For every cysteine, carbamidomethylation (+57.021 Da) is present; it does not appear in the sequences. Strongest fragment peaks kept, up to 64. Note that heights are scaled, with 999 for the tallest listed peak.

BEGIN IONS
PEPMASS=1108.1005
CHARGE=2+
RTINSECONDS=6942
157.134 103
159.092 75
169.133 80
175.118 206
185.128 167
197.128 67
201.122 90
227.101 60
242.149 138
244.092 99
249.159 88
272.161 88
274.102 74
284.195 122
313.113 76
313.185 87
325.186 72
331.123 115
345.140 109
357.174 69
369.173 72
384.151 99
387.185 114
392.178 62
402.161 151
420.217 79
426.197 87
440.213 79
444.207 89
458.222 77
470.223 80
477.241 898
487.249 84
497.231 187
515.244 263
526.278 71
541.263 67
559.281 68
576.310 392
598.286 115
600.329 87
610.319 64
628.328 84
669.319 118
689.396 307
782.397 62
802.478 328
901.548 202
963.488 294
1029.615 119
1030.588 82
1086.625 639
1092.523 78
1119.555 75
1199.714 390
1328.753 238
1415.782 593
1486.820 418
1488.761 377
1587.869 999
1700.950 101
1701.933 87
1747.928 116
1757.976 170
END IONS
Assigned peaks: 420.22 = y4, 477.24 = y5, 576.31 = y6, 689.40 = y7, 802.48 = y8, 901.55 = y9, 1029.62 = y10, 1086.63 = y11, 1199.71 = y12, 1328.75 = y13, 1415.78 = y14, 1486.82 = y15, 1587.87 = y16, 1700.95 = y17, 1757.98 = y18, 185.13 = b2, 272.16 = b3, 387.19 = b4, 458.22 = b5, 515.24 = b6, 628.33 = b7, 559.28 = y6-NH3, 369.17 = b4-H2O, 440.21 = b5-H2O, 497.23 = b6-H2O, 610.32 = b7-H2O, 782.40 = b9-H2O, 157.13 = a2, 487.25 = a6, 201.12 = int. LS, 242.15 = int. AGI, 244.09 = int. DAG, 274.10 = int. SDA, 331.12 = int. SDAG, 357.17 = int. DAGI
Top hit: ALSDAGITASELGQVLLVGGSSR(me)
Estimated probability: 0.30
Not ruled out: anything else (0.70)
Precursor neutral mass: 2214.186 Da

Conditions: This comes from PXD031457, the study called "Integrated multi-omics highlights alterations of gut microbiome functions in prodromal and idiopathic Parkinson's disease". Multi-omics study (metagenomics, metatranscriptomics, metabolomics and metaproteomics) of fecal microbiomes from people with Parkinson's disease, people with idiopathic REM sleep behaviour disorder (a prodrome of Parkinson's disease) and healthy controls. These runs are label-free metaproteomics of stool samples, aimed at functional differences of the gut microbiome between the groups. Fecal proteins reduced (DTT), alkylated (iodoacetamide), SP3 bead clean-up, trypsin digestion, two peptide elution fractions; nanoLC on Acclaim PepMap C18 coupled via TriVersa NanoMate to Q Exactive HF, full MS 350-1550 m/z at 120,000 resolution, label-free. Sample conditions: organism: human gut metagenome; material: feces. The peptides come from proteins digested with trypsin. Mass spectrometer used: Q Exactive HF.